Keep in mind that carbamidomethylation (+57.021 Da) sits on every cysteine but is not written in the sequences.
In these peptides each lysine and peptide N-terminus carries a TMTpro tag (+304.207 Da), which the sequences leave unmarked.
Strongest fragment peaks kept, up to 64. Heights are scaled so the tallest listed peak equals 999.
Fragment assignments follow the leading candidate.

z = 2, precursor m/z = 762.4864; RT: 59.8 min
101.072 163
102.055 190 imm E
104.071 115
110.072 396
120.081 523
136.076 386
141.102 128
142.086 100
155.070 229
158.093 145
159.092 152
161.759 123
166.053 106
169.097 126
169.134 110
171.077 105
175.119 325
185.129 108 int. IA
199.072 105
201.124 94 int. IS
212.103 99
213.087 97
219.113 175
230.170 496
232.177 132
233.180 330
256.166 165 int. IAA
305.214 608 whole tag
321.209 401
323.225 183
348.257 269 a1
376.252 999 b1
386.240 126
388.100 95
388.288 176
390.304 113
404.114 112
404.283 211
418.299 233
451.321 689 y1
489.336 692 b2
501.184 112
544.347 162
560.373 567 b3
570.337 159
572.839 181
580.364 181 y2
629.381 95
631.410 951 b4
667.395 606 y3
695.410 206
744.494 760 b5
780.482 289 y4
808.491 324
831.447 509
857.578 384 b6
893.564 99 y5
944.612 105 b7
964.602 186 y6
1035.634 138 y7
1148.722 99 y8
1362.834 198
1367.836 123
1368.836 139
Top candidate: AIAALISEK, probability 99%
Chemical formula: C57[13C]14H124N12[15N]4O19 | Mass error: +0.2 ppm | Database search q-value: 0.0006 | Precursor neutral mass: 1522.958 Da | Residues the ladder does not order: none

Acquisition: Sample species: Homo sapiens. Sample conditions: strain: PC3; fraction: 18. The digest was prepared with trypsin. Recorded with HCD fragmentation (instrument: Q Exactive).